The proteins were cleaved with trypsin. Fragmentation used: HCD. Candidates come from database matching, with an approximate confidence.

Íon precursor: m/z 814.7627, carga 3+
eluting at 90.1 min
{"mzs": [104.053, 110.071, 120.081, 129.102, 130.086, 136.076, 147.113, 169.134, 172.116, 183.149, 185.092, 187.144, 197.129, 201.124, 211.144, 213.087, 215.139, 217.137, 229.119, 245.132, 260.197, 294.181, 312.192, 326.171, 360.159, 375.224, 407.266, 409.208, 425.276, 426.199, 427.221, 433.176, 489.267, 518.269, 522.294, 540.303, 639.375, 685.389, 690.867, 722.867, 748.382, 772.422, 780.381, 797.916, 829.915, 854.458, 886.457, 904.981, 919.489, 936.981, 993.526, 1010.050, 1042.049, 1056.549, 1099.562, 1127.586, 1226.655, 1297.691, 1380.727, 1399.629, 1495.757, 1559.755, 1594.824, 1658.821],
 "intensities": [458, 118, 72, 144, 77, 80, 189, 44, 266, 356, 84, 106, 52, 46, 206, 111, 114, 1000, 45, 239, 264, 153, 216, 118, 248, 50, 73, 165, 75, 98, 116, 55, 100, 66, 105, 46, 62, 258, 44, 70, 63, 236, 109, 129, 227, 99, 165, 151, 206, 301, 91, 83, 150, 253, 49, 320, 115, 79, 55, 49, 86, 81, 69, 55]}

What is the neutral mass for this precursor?
(m/z − 1.00728) × 3 = 2441.266 Da.

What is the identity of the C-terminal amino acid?
K (lysine).

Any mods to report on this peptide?
Yes. Present: oxidation on M10.

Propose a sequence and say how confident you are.
MLDPLTIVDM[+15.9949]AVAHFSPVNDLK
Posterior probability: 90%

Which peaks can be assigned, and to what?
147.113 = y1 +K | 260.197 = y2 +L | 375.224 = y3 +D | 489.267 = y4 +N | 685.389 = y6 +PV | 772.422 = y7 +S | 919.489 = y8 +F | 1056.549 = y9 +H | 1127.586 = y10 +A | 1226.655 = y11 +V | 1297.691 = y12 +A | 722.867 = y13(2+) +M[+15.9949] | 1559.755 = y14 +D | 780.381 = y14(2+) | 1658.821 = y15 +V | 829.915 = y15(2+) | 886.457 = y16(2+) +I | 936.981 = y17(2+) +T | 993.526 = y18(2+) +L | 1042.049 = y19(2+) +P | 1099.562 = y20(2+) +D | 245.132 = b2 +ML | 360.159 = b3 +D | 129.102 = y1-18 | 130.086 = y1-17 | 1380.727 = y13-64 | 690.867 = y13-64(2+) | 1495.757 = y14-64 | 748.382 = y14-64(2+) | 1594.824 = y15-64 | 797.916 = y15-64(2+) | 854.458 = y16-64(2+) | 904.981 = y17-64(2+) | 1010.050 = y19-64(2+) | 217.137 = a2 | 169.134 = int PV-28 | 183.149 = int PL-28 | 185.092 = int SP | 187.144 = int LT-28 | 197.129 = int PV | 201.124 = int LD-28 | 211.144 = int PL | 213.087 = int DP | 215.139 = int LT | 229.119 = int LD | 294.181 = int PLT-18 | 312.192 = int PLT | 326.171 = int LDP | 425.276 = int PLTI | 426.199 = int PVND | 427.221 = int DPLT | 433.176 = int VDM[+15.9949]A | 639.375 = int PLTIVD | 104.053 = imm(M) | 110.071 = imm(H) | 120.081 = imm(F)

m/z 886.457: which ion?
The ion y16(2+) accounts for m/z 886.457: the last 16 residues (IVDMAVAHFSPVNDLK), charge 2+.